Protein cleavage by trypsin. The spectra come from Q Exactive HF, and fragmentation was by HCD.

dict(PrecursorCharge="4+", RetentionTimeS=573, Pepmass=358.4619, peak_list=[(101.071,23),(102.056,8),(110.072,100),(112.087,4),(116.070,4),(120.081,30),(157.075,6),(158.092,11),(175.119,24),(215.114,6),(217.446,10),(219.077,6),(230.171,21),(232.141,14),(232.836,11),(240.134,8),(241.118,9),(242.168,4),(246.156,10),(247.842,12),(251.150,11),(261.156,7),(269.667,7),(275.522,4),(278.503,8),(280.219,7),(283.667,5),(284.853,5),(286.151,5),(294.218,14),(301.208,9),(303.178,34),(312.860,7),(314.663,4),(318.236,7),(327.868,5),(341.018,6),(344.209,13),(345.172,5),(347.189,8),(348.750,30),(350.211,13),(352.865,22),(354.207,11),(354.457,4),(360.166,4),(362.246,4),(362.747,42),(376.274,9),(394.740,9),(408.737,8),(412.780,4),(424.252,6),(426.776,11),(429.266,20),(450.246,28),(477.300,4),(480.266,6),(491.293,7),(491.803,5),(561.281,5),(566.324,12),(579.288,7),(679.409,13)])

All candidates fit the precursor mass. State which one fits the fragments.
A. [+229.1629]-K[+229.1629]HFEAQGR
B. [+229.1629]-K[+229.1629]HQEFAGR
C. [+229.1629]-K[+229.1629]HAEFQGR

B; [+229.1629]-K[+229.1629]HQEFAGR.

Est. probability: 99%
Peak assignments: 110.07 immonium H | 362.75 b2++ | 303.18 y3 | 120.08 immonium F | 450.25 y4 | 175.12 y1 | 101.07 immonium Q | 230.17 cleaved tag | 232.14 y2 | 294.22 b1++ | 158.09 y1-NH3 | 426.78 b3++ | 354.21 p-NH3++++ | 102.06 immonium E | 579.29 y5 | 491.29 b4++ | 215.11 y2-NH3 | 327.87 b4+++ | 286.15 y3-NH3 | 345.17 y6-H2O++ | 284.85 b3+++ | 561.28 y5-H2O | 354.46 p-NH3++++ isotope | 242.17 b2+++ | 112.09 immonium R-NH3